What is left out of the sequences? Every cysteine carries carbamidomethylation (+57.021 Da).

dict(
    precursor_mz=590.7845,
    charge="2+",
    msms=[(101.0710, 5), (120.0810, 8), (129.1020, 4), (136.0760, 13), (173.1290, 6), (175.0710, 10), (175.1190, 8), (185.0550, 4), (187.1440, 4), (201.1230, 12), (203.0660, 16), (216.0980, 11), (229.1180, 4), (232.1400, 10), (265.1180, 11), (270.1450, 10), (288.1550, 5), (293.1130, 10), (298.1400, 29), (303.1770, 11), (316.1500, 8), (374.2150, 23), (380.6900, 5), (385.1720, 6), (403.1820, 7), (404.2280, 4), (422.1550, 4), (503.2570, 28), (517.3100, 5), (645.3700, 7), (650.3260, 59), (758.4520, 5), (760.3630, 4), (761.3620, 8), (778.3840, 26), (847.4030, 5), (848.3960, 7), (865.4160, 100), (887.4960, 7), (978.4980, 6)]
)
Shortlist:
1. DSISQFEAAGR (prob. 0.99)
Molecular formula: C49H77N15O19
Theoretical neutral mass: 1179.5520 Da
Precursor error: +2.1 ppm
Matched intensity: 82%
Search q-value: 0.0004
Protein: Yqey-like family protein (C7S16_6428, A0AAW9CTK3)
Taxon: Burkholderia thailandensis
Measured neutral mass: 1179.554 Da
Fragment assignments:
175.1190  y1
232.1400  y2
303.1770  y3
374.2150  y4
503.2570  y5
650.3260  y6
778.3840  y7
865.4160  y8
978.4980  y9
203.0660  b2
316.1500  b3
403.1820  b4
761.3620  y7-NH3
380.6900  y7-H2O++
847.4030  y8-H2O
848.3960  y8-NH3
185.0550  b2-H2O
298.1400  b3-H2O
385.1720  b4-H2O
175.0710  a2
288.1550  a3
173.1290  internal-SI-CO
201.1230  internal-SI
216.0980  internal-SQ
101.0710  immonium Q
120.0810  immonium F

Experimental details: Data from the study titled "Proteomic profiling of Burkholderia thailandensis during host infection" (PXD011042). The study covers Homo sapiens and Burkholderia thailandensis. Experimental condition: extract: total lysate (input); fraction: gel band 10. Cleavage enzyme: trypsin. Which instrument? Q Exactive.